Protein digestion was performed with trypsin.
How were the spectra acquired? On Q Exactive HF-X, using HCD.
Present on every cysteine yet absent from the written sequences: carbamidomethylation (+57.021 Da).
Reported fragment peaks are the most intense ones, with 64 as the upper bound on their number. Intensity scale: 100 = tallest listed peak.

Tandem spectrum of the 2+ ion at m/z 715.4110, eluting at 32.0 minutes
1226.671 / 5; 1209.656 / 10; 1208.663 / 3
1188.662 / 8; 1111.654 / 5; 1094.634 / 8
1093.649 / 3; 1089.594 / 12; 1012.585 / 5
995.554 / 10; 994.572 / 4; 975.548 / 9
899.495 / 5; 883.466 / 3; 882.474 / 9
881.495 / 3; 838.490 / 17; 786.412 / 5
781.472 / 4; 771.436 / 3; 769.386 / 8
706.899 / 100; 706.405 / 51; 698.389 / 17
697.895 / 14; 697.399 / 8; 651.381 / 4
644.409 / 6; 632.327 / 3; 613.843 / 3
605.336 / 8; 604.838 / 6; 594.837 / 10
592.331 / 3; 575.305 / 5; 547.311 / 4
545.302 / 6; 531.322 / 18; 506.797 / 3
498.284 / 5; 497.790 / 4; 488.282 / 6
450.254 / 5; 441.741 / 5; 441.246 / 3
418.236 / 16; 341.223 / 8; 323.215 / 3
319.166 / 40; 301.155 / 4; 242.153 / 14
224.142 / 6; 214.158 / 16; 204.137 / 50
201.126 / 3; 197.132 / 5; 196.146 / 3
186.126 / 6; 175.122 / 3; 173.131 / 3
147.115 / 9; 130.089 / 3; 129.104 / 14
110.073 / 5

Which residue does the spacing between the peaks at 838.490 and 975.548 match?
It works out to 137.058, which fits histidine (H) (residue mass 137.059).

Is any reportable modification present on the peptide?
Nope.

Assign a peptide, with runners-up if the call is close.
QLVNHGHILVDGK
Est. probability: 99%

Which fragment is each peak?
110.073: immonium H; 129.104: y1-H2O; 130.089: y1-NH3; 147.115: y1; 186.126: y2-H2O; 204.137: y2; 214.158: a2; 224.142: b2-H2O; 242.153: b2; 301.155: y3-H2O; 319.166: y3; 323.215: b3-H2O; 341.223: b3; 418.236: y4; 441.246: b8-H2O++; 441.741: b8-NH3++; 450.254: b8++; 488.282: y9++; 497.790: b9-H2O++; 498.284: b9-NH3++; 506.797: b9++; 531.322: y5; 545.302: y10++; 575.305: b5-NH3; 592.331: b5; 594.837: y11++; 604.838: b11-H2O++; 605.336: b11-NH3++; 613.843: b11++; 632.327: b6-NH3; 644.409: y6; 651.381: y12++; 706.405: precursor-H2O++; 706.899: precursor-NH3++; 769.386: b7-NH3; 781.472: y7; 786.412: b7; 838.490: y8; 881.495: b8-H2O; 882.474: b8-NH3; 899.495: b8; 975.548: y9; 994.572: b9-H2O; 995.554: b9-NH3; 1012.585: b9; 1089.594: y10; 1093.649: b10-H2O; 1094.634: b10-NH3; 1111.654: b10; 1188.662: y11; 1208.663: b11-H2O; 1209.656: b11-NH3; 1226.671: b11

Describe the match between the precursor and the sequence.
m/z (calc) = 715.3991; error = +16.6 ppm.

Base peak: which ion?
The signal at m/z 706.899 is annotated precursor-NH3++: the whole peptide after loss of ammonia.

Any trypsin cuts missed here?
No missed sites.